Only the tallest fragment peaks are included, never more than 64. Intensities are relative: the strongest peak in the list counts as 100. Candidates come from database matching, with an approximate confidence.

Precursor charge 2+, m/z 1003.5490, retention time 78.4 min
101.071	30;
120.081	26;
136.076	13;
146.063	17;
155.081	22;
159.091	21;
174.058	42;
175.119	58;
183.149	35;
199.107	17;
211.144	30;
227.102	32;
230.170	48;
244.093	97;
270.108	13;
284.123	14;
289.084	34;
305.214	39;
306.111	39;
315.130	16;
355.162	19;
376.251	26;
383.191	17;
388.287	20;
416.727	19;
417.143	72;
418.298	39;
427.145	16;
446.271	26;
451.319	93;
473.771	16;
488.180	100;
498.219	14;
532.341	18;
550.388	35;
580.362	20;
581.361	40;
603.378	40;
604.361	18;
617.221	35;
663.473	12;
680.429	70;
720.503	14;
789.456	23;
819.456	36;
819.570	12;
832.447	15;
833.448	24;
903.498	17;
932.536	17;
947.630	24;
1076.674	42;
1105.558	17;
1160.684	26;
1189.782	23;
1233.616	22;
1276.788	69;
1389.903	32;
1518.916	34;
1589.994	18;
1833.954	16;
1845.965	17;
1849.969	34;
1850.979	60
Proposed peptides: {"(ac)-MDQAELSIEQVLK(tmtpro)R": "high, 99%"}
Modifications: acetylation on the N-terminus and a TMTpro tag on K13
Formula: C80[13C]7H149N21[15N]2O28S
Bonds covered: 11 of 13
Order not shown by the fragments: S7-I8, L12-K13
Peaks accounted for:
| m/z | ion |
|---|---|
| 101.07 | immonium Q |
| 146.06 | a(1) |
| 174.06 | b(1) |
| 175.12 | y(1) |
| 289.08 | b(2) |
| 305.21 | intact tag |
| 315.13 | DQA internal |
| 417.14 | b(3) |
| 488.18 | b(4) |
| 617.22 | b(5) |
| 720.50 | y(3) |
| 819.57 | y(4) |
| 947.63 | y(5) |
| 1076.67 | y(6) |
| 1276.79 | y(8) |
| 1518.92 | y(10) |

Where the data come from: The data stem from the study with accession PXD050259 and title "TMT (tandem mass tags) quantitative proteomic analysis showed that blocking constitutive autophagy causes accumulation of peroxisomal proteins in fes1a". Origin (species): Arabidopsis thaliana. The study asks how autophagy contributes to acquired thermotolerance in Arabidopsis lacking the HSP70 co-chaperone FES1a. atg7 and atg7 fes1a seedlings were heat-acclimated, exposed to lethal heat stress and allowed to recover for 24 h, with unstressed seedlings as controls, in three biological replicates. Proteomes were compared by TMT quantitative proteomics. The enzyme used for digestion was trypsin. Instrument: Q Exactive HF; fragmentation: HCD.